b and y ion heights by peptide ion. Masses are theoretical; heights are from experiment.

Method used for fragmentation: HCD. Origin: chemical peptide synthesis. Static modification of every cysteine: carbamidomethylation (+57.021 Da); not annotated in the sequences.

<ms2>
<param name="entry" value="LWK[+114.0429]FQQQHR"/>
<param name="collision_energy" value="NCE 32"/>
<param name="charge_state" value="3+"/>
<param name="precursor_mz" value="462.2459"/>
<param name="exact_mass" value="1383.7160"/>
<Mz>156.5926 175.1190 300.1707 312.1779 345.1921 348.6805 422.2146 440.2365 473.2507 542.3085 543.2836 568.2950 636.3232 696.3536 843.4220 1085.5599</Mz>
<relInt>30 430 180 410 20 30 200 480 20 100 559 559 310 569 999 70</relInt>
<annotation>"y2 2+" "y1" "b2" "y2" "b4 2+" "y5 2+" "y6 2+" "y3" "b6 2+" "b3" "y7 2+" "y4" "y8 2+" "y5" "y6" "y7"</annotation>
</ms2>

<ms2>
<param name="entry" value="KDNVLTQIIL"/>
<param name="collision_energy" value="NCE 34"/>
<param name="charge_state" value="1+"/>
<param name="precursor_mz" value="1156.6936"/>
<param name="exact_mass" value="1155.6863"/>
<Mz>244.1292 245.1860 358.1721 358.2700 457.2405 570.3246 587.3763 671.3723 799.4308 912.5149 1025.5990</Mz>
<relInt>250 20 170 10 519 869 20 390 779 999 360</relInt>
<annotation>"b2" "y2" "b3" "y3" "b4" "b5" "y5" "b6" "b7" "b8" "b9"</annotation>
</ms2>

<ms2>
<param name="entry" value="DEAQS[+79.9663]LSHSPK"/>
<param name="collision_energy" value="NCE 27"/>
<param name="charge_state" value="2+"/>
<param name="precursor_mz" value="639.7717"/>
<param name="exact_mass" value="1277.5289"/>
<Mz>147.1128 244.1656 245.0768 316.1139 331.1976 444.1725 468.2565 482.2184 517.7369 835.3710 963.4296 1034.4667</Mz>
<relInt>70 400 999 509 270 200 120 80 679 669 70 220</relInt>
<annotation>"y1" "y2" "b2" "b3" "y3" "b4" "y4" "y8 2+" "y9 2+" "y7" "y8" "y9"</annotation>
</ms2>